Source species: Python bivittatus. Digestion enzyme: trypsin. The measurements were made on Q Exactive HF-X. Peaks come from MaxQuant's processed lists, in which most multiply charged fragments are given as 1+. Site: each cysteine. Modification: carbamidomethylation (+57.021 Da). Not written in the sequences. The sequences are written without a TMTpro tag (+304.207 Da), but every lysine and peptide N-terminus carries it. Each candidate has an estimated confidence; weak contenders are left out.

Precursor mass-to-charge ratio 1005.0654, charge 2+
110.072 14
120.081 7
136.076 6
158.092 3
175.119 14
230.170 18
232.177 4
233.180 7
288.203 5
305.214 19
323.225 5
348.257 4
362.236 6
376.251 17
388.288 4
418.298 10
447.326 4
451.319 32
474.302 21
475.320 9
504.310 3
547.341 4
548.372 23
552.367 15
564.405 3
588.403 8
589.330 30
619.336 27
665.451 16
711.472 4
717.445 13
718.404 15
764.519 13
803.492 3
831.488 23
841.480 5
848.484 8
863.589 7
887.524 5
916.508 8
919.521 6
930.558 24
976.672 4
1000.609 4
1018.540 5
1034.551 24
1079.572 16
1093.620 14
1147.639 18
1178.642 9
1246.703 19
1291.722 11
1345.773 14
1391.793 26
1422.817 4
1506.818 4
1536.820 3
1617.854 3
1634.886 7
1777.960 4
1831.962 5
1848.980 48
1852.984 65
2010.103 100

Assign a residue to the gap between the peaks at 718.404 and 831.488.
Observed difference: 113.084. Matching residue: leucine or isoleucine (L/I). Residue mass: 113.084.

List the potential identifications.
AQDVLVYLVDDTVVR, 0.99

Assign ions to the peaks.
mz,ion
136.076,immonium Y
158.092,y(1)-NH3
175.119,y(1)
305.214,intact tag
348.257,a(1)
376.251,b(1)
474.302,y(4)
504.310,b(2)
589.330,y(5)
619.336,b(3)
718.404,b(4)
803.492,a(5)
831.488,b(5)
916.508,y(8)
930.558,b(6)
1079.572,y(9)
1093.620,b(7)
1178.642,y(10)
1291.722,y(11)

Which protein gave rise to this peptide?
FERM domain-containing protein 8 (FRMD8, A0A9F2RE80), residues 28 to 42.

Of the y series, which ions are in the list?
y1, y4, y5, y8, y9, y10 and y11.

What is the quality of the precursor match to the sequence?
The theoretical m/z is 1005.0655, which gives an error of -0.1 ppm.

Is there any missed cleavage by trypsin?
No.